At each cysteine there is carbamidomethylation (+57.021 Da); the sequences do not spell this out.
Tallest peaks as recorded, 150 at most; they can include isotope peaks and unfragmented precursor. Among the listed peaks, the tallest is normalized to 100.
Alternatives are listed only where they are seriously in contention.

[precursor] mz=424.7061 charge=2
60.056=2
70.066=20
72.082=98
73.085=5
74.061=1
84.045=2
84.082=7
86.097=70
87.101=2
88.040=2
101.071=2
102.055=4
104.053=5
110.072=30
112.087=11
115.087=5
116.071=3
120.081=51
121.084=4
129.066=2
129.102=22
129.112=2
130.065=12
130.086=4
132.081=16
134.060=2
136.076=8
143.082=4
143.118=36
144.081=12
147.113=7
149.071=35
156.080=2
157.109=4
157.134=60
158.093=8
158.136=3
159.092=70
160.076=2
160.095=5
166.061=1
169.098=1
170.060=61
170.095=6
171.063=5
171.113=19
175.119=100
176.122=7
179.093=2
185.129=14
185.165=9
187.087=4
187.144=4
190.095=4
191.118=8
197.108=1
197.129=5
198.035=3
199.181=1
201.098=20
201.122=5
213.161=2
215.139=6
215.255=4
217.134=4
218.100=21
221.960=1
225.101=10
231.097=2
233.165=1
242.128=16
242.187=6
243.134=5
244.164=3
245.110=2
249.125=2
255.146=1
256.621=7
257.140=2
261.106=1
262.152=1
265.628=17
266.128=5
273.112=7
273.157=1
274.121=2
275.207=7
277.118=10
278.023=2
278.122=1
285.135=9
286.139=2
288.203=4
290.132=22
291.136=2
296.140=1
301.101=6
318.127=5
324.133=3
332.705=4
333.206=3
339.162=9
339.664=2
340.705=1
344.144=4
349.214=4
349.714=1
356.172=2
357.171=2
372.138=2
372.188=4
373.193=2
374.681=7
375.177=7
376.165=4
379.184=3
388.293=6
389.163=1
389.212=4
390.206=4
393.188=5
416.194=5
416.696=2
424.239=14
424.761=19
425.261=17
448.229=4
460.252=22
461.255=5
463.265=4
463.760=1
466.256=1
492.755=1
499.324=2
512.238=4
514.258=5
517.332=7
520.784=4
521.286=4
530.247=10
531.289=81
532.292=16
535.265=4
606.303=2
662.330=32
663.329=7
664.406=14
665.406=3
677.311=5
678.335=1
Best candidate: WMAAVDR
Estimated confidence: high, 99%
Mods: none; Molecular formula: C37H57N11O10S; Calculated mass: 847.4011 Da; Bonds covered: 5 of 6; Taxon: Frankia alni; Order taken from the database: V5-D6
Fragment annotation:
imm(V) 72.082
imm(V)+i 73.085
imm(D) 88.040
imm(M) 104.053
imm(R-NH3) 112.087
imm(R) 129.112
y_1-H2O 157.109
y_1-NH3 158.093
imm(W) 159.092
imm(W)+i 160.095
y_1 175.119
y_1+i 176.122
y_5-H2O^2 257.140
int(MAA) 274.121
int(AVD) 286.139
a_2 290.132
a_2+i 291.136
b_2 318.127
y_3-NH3 372.188
int(MAAV) 373.193
b_3 389.163
y_3 389.212
parent-NH3^2 416.194
parent-NH3^2+i 416.696
y_4 460.252
y_4+i 461.255
y_5-NH3 514.258
y_5 531.289
y_5+i 532.292
y_6 662.330
y_6+i 663.329

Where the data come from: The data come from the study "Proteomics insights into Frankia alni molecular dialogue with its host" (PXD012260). Material from Frankia alni ACN14a was analysed. Sample conditions: strain: ACN14a. Enzymatic digestion was performed using trypsin. Source instrument: Q Exactive.